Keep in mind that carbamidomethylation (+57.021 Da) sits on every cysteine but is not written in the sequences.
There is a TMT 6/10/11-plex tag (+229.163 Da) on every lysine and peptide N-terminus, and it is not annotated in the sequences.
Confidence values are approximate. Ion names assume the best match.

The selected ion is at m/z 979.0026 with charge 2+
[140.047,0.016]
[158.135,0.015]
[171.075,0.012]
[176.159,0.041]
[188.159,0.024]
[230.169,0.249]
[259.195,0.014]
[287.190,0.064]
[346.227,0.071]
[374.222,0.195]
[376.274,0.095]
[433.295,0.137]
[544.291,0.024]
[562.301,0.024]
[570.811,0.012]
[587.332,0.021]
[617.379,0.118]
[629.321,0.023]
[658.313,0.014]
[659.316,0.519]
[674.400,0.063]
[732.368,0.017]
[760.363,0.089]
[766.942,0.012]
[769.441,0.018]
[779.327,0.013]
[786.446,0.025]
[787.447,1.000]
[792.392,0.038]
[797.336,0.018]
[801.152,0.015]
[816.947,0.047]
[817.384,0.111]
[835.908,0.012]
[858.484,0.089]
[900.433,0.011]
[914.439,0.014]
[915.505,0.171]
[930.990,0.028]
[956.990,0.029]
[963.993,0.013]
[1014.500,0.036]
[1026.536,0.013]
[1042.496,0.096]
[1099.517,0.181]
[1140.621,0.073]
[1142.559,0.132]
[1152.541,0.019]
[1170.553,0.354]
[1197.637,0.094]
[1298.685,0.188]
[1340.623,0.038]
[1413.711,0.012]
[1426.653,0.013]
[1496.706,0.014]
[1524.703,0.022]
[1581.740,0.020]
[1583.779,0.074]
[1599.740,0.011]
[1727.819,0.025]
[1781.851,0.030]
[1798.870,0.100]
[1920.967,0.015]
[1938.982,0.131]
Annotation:
| m/z | ion |
|---|---|
| 376.274 | y1 +K |
| 433.295 | y2 +G |
| 617.379 | y4 +P(+15.99)A |
| 674.400 | y5 +G |
| 787.447 | y6 +P(+15.99) |
| 858.484 | y7 +A |
| 915.505 | y8 +G |
| 1140.621 | y10 +PQ |
| 570.811 | y10++ |
| 1197.637 | y11 +G |
| 1298.685 | y12 +T |
| 1413.711 | y13 +D |
| 1583.779 | y15 +P(+15.99)G |
| 792.392 | y15++ |
| 835.908 | y16++ +S |
| 287.190 | b1 +G |
| 374.222 | b2 +S |
| 544.291 | b4 +P(+15.99)G |
| 659.316 | b5 +D |
| 760.363 | b6 +T |
| 817.384 | b7 +G |
| 914.439 | b8 +P |
| 1042.496 | b9 +Q |
| 1099.517 | b10 +G |
| 1170.553 | b11 +A |
| 1340.623 | b13 +P(+15.99)G |
| 1524.703 | b15 +P(+15.99)A |
| 1581.740 | b16 +G |
| 1026.536 | y9-NH3 |
| 562.301 | y10-NH3++ |
| 1152.541 | b11-H2O |
| 259.195 | a1 |
| 346.227 | a2 |
| 732.368 | a6 |
| 1014.500 | a9 |
| 1142.559 | a11 |
| 1496.706 | a15 |
| 171.075 | internal P(+15.99)G |
| 230.169 | cleaved tag |
Likeliest peptide: GSP(+15.99)GDTGPQGAP(+15.99)GP(+15.99)AGK, probability 75% / anything else, probability 25%
Observed mass: 1955.991 Da

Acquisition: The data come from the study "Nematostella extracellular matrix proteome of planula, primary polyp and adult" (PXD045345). The sample under study is from Nematostella vectensis. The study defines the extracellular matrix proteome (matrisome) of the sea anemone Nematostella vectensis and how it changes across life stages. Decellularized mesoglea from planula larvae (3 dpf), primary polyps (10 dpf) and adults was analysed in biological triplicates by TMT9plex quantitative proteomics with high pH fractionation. Conditions of this sample: material: decellularized mesoglea (extracellular matrix). Protease for the digest: trypsin. Source instrument: Q Exactive.